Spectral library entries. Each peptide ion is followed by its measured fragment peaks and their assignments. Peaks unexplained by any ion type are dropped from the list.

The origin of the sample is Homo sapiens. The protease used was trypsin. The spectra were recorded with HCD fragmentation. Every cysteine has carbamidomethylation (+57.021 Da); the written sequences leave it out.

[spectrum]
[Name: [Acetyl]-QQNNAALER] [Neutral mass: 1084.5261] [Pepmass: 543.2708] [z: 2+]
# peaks
143.0815[261] <a1>,
171.0765[648] <b1>,
175.1191[306] <y1>,
243.1081[81] <QN internal>,
282.1075[58] <b2-NH3>,
286.1502[61] <y2-H2O>,
299.1349[28] <b2>,
304.1614[289] <y2>,
357.1490[25] <QNN internal>,
399.2330[27] <y3-H2O>,
417.2456[490] <y3>,
449.2302[456] <y8-H2O^2>,
488.2829[589] <y4>,
510.1935[24] <b4-NH3>,
527.2171[79] <b4>,
559.3196[462] <y5>,
581.2315[58] <b5-NH3>,
598.2580[112] <b5>,
656.3316[78] <y6-NH3>,
673.3630[420] <y6>,
770.3812[169] <y7-NH3>,
787.4050[735] <y7>,
897.4469[78] <y8-H2O>,
898.4385[422] <y8-NH3>,
915.4643[1000] <y8>
Conf.: 99%